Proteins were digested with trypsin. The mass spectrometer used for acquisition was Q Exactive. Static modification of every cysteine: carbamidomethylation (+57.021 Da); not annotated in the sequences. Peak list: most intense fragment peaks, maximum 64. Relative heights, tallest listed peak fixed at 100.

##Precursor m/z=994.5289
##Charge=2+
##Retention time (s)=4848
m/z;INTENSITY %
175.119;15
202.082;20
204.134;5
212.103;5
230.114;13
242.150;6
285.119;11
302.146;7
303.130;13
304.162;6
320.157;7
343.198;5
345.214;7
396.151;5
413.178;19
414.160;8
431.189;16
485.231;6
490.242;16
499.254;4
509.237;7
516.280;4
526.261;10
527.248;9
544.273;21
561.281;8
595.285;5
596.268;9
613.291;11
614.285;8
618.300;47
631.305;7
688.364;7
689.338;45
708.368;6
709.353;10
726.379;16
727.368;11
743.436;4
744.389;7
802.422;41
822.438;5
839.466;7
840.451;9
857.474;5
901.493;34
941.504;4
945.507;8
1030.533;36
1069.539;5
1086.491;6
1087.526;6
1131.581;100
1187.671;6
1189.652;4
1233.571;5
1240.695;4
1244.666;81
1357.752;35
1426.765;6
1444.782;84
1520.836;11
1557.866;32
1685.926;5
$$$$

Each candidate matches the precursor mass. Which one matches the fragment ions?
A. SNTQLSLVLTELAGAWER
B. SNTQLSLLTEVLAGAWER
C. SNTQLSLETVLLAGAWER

B. b and y ions matched to peaks: 18 for A, 22 for B and 18 for C.

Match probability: 99%
Peak identities:
175.12: y1
202.08: b2
212.10: int(TQ-H2O)
230.11: int(TQ)
242.15: int(QL)
285.12: b3-H2O
303.13: b3
304.16: y2
343.20: int(TQL)
413.18: b4-H2O
414.16: b4-NH3
431.19: b4
490.24: y3
516.28: a5
526.26: b5-H2O
527.25: b5-NH3
544.27: b5
561.28: y4
613.29: b6-H2O
614.29: b6-NH3
618.30: y5
631.31: b6
689.34: y6
726.38: b7-H2O
727.37: b7-NH3
744.39: b7
802.42: y7
839.47: b8-H2O
840.45: b8-NH3
857.47: b8
901.49: y8
1030.53: y9
1131.58: y10
1244.67: y11
1357.75: y12
1426.77: y13-H2O
1444.78: y13
1557.87: y14
1685.93: y15